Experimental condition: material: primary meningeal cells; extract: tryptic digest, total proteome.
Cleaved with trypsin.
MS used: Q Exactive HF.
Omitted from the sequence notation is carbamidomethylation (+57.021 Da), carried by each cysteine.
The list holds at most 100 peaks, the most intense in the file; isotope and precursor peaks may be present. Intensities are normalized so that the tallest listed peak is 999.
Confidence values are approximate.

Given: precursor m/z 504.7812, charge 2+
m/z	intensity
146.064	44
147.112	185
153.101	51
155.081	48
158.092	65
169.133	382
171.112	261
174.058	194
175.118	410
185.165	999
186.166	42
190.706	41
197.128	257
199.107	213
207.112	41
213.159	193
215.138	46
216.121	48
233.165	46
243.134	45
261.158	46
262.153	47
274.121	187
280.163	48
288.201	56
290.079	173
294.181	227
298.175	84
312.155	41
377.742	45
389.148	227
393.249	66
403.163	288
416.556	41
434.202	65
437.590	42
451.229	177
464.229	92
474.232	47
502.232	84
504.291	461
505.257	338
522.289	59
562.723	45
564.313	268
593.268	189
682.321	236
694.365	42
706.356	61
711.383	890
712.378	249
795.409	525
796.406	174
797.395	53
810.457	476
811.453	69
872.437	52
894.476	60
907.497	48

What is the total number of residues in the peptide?
Residues: 8.

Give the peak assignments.
175.118 = y1 +R; 451.229 = y3 +FE; 564.313 = y4 +I; 711.383 = y5 +F; 810.457 = y6 +V; 907.497 = y7 +P; 199.107 = b2 +TP; 298.175 = b3 +V; 158.092 = y1-NH3; 434.202 = y3-NH3; 280.163 = b3-H2O; 171.112 = a2; 811.453 = y6 isotope

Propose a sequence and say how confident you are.
TPVFIFER
Confidence: 0.99
Other possibilities: none close